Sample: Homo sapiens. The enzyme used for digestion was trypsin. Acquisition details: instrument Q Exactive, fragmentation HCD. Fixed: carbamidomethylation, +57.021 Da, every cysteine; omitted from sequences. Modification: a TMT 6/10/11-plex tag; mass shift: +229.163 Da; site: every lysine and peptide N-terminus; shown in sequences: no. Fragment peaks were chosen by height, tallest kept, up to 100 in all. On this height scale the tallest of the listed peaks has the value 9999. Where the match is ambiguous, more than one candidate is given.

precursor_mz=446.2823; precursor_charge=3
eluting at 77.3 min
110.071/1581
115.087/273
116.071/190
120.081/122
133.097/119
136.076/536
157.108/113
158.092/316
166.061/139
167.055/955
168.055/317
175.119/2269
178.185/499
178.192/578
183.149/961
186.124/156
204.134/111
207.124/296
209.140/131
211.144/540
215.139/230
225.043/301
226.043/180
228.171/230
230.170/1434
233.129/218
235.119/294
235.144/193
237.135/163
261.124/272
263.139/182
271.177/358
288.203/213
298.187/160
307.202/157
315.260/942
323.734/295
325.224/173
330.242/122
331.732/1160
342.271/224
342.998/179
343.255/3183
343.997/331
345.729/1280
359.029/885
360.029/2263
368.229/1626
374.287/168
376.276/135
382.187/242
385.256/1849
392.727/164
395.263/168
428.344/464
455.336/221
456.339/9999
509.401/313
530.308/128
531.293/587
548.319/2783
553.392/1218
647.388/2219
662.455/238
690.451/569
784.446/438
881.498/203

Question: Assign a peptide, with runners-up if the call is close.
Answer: ILPHVYPIR
Reliability: 99%
Also possible: none found

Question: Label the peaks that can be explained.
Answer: 110.071 = imm. H, 136.076 = imm. Y, 157.108 = y1-H2O+, 158.092 = y1-NH3+, 175.119 = y1+, 183.149 = internal-LP-CO, 207.124 = internal-PH-CO, 209.140 = internal-HV-CO, 211.144 = internal-LP, 230.170 = tag ion, 233.129 = internal-YP-CO, 235.119 = internal-PH, 235.144 = internal-VY-CO, 237.135 = internal-HV, 261.124 = internal-YP, 263.139 = internal-VY, 271.177 = y2-NH3+, 288.203 = y2+, 315.260 = a1+, 343.255 = b1+, 345.729 = b4++, 368.229 = y3-NH3+, 385.256 = y3+, 392.727 = y6++, 395.263 = b5++, 428.344 = a2+, 456.339 = b2+, 530.308 = y4-H2O+, 531.293 = y4-NH3+, 548.319 = y4+, 553.392 = b3+, 647.388 = y5+, 662.455 = a4+, 690.451 = b4+, 784.446 = y6+, 881.498 = y7+